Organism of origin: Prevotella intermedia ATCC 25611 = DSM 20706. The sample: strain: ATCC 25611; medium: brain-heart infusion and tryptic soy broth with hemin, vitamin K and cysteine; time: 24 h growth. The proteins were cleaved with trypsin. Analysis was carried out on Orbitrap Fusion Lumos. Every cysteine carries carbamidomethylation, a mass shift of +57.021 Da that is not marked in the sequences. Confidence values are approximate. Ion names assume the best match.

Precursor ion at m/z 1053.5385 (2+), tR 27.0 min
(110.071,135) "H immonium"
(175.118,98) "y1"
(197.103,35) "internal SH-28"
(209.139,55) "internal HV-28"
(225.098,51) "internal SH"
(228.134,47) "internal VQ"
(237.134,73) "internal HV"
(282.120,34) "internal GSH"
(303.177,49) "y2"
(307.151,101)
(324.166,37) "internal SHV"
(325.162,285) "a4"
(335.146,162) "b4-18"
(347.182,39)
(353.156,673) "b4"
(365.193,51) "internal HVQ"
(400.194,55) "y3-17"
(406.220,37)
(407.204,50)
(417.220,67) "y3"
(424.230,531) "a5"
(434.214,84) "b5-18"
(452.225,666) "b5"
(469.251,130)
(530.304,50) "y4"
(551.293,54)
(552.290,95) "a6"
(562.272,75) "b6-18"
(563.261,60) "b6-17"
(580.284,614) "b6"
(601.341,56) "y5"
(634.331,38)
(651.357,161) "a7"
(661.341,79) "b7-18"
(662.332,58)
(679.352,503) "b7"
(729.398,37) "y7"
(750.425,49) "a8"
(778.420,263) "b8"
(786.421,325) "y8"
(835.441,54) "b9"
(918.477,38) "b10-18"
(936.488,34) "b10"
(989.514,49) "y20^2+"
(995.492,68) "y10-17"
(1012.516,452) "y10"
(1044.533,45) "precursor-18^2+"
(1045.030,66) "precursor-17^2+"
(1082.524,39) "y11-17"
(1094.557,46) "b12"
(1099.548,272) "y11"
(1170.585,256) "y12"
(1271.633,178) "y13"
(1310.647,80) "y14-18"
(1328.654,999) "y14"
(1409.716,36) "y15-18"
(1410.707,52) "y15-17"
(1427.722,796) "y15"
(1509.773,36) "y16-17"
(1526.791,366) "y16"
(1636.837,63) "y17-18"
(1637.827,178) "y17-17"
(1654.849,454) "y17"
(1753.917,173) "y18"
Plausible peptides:
1. AGSHVQVVGTASPEGGAALNQR, 0.99
Mass error: +0.5 ppm | Matched intensity: 95% | Bond coverage: 17 of 21 | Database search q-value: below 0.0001 | Observed mass: 2105.062 Da | Residues whose order the peaks leave open: A1-G2, S3-H4, P13-E14, G16-A17